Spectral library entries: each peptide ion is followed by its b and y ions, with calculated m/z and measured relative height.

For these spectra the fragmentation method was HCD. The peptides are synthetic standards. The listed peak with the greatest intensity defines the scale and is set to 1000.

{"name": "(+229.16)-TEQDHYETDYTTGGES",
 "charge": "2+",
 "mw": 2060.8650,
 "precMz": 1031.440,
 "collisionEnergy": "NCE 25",
 "masses": [978.918, 914.397, 756.328, 674.796, 806.852, 551.231, 857.376, 885.886, 1003.468, 450.183, 1132.511, 714.294, 840.405, 1348.585, 703.346],
 "heights": [1000, 470, 400, 330, 330, 250, 240, 230, 190, 170, 170, 150, 150, 140, 120],
 "label": ["b(15)++", "b(14)++", "b(10)++", "b(9)++", "b(11)++", "y(6)", "b(12)++", "b(13)++", "b(6)", "y(5)", "b(7)", "y(7)", "b(5)", "b(9)", "b(4)"]}

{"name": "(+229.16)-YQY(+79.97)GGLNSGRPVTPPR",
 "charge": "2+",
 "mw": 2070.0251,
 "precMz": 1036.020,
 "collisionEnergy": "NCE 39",
 "masses": [369.224, 666.393, 393.234, 521.292, 175.119, 470.272, 272.172, 764.322, 878.365, 703.327, 991.449, 821.343, 1105.492, 654.363, 948.964, 879.516, 801.387, 851.911, 1307.718, 1405.646, 569.341, 597.341, 1601.767, 540.799],
 "heights": [1000, 660, 640, 490, 380, 220, 120, 120, 110, 90, 90, 80, 70, 60, 60, 40, 30, 30, 30, 30, 20, 20, 20, 10],
 "label": ["y(3)", "y(6)", "b(1)", "b(2)", "y(1)", "y(4)", "y(2)", "b(3)", "b(5)", "b(10)++", "b(6)", "b(4)", "b(7)", "y(13)++", "b(15)++", "y(8)", "b(12)++", "b(13)++", "y(13)", "b(10)", "y(5)", "y(11)++", "b(12)", "y(10)++"]}

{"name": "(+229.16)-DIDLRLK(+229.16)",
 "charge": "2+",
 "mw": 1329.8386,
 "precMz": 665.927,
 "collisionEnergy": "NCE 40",
 "masses": [379.776, 758.545, 573.308, 345.197, 493.832, 376.276, 489.360, 986.656, 458.281, 842.493, 686.392, 873.572, 421.750, 437.290, 955.577, 478.292],
 "heights": [1000, 830, 800, 400, 310, 290, 290, 120, 110, 80, 70, 60, 50, 30, 30, 10],
 "label": ["y(4)++", "y(4)", "b(3)", "b(1)", "y(6)++", "y(1)", "y(2)", "y(6)", "b(2)", "b(5)", "b(4)", "y(5)", "b(5)++", "y(5)++", "b(6)", "b(6)++"]}

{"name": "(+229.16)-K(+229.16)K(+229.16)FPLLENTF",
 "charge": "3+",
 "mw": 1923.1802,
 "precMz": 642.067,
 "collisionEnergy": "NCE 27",
 "masses": [829.534, 772.513, 707.991, 267.134, 651.449, 546.381, 166.086, 880.058, 472.847, 294.218, 381.177, 510.219, 833.440],
 "heights": [1000, 865, 540, 486, 459, 324, 297, 297, 108, 54, 54, 27, 27],
 "label": ["b(8)++", "b(7)++", "b(6)++", "y(2)", "b(5)++", "b(3)++", "y(1)", "b(9)++", "b(2)++", "b(1)++", "y(3)", "y(4)", "y(7)"]}

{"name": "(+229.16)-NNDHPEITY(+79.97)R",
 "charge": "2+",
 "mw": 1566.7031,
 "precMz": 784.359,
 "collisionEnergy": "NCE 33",
 "masses": [573.283, 995.435, 858.376, 710.342, 175.119, 632.280, 344.213, 458.256, 519.196, 936.437, 468.722, 1393.599, 761.323, 418.149, 525.264, 697.303, 807.395, 1110.462, 1150.569],
 "heights": [1000, 450, 330, 300, 220, 140, 90, 80, 80, 80, 60, 50, 40, 30, 30, 20, 20, 20, 20],
 "label": ["b(3)", "y(7)", "y(6)", "b(4)", "y(1)", "y(4)", "b(1)", "b(2)", "y(3)", "b(6)", "b(6)++", "b(9)", "y(5)", "y(2)", "b(7)++", "b(9)++", "b(5)", "y(8)", "b(8)"]}

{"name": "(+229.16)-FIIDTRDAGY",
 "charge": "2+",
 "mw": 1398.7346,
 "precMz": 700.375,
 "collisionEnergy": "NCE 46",
 "masses": [682.315, 377.239, 490.323, 718.434, 603.407, 182.081, 239.103, 581.268, 797.342, 819.481, 1023.511, 910.427, 310.140, 488.295, 545.808, 425.167],
 "heights": [1000, 990, 860, 700, 310, 220, 200, 100, 40, 40, 40, 30, 20, 20, 20, 10],
 "label": ["y(6)", "b(1)", "b(2)", "b(4)", "b(3)", "y(1)", "y(2)", "y(5)", "y(7)", "b(5)", "y(9)", "y(8)", "y(3)", "b(6)++", "b(7)++", "y(4)"]}

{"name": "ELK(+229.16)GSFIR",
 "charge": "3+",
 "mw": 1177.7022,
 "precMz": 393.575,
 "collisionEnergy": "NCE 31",
 "masses": [468.795, 579.325, 435.271, 175.119, 288.203, 522.303, 525.337, 218.139, 243.134, 600.392, 261.655, 372.726],
 "heights": [1000, 460, 350, 270, 220, 140, 80, 20, 20, 20, 10, 10],
 "label": ["y(6)++", "y(5)", "y(3)", "y(1)", "y(2)", "y(4)", "y(7)++", "y(3)++", "b(2)", "b(3)", "y(4)++", "b(5)++"]}

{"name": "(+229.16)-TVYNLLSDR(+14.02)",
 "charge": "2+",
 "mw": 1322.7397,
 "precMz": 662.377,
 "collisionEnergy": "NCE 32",
 "masses": [189.135, 1135.620, 331.218, 707.393, 820.477, 430.286, 993.536, 894.468, 933.561, 593.350, 731.405, 391.194, 1020.593, 504.278, 617.362, 304.162],
 "heights": [1000, 430, 270, 270, 270, 240, 220, 200, 170, 130, 90, 70, 70, 60, 60, 30],
 "label": ["y(1)", "b(8)", "b(1)", "b(4)", "b(5)", "b(2)", "y(8)", "y(7)", "b(6)", "b(3)", "y(6)", "y(3)", "b(7)", "y(4)", "y(5)", "y(2)"]}

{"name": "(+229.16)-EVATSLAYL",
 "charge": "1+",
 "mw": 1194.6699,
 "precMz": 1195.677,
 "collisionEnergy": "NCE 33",
 "masses": [717.398, 901.519, 529.318, 458.281, 830.482, 359.213, 630.366, 1064.583, 295.165],
 "heights": [1000, 940, 790, 740, 730, 690, 650, 230, 30],
 "label": ["b(5)", "b(7)", "b(3)", "b(2)", "b(6)", "b(1)", "b(4)", "b(8)", "y(2)"]}